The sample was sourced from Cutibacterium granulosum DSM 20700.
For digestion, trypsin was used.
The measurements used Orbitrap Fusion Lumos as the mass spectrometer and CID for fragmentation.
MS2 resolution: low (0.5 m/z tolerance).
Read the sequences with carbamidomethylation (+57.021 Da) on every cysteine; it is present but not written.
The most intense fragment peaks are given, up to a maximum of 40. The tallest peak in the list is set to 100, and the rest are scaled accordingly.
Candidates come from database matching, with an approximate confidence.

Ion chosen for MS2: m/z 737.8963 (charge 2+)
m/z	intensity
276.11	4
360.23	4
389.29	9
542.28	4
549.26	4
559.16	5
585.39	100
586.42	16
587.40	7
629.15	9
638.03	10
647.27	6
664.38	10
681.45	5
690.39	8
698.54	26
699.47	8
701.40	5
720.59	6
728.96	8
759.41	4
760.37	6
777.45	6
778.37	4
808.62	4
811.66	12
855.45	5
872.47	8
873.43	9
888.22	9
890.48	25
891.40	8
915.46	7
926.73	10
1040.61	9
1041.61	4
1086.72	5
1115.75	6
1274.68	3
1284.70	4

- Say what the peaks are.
  276.11 = y2 +EK; 389.29 = y3 +L; 585.39 = y5 +PV; 698.54 = y6 +L; 811.66 = y7 +L; 926.73 = y8 +D; 1040.61 = y9 +N; 1274.68 = y11 +SM[Oxidation]; 638.03 = y11 2+; 549.26 = b5; 664.38 = b6 +D; 777.45 = b7 +L; 890.48 = b8 +L; 1086.72 = b10 +PV; 629.15 = y11-H2O 2+; 647.27 = b6-NH3; 759.41 = b7-H2O; 760.37 = b7-NH3; 872.47 = b8-H2O; 873.43 = b8-NH3; 728.96 = p-H2O 2+; 586.42 = y5 iso1; 699.47 = y6 iso1; 891.40 = b8 iso1; 1041.61 = y9 iso1

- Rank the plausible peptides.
  1. ISSM[Oxidation]NDLLPVLEK, almost certain

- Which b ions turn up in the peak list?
  b5, b6, b7, b8 and b10.

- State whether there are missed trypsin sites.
  No site was missed.

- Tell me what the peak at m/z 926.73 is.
  m/z 926.73 is identified as y8, representing the last 8 residues (DLLPVLEK), charge 1+.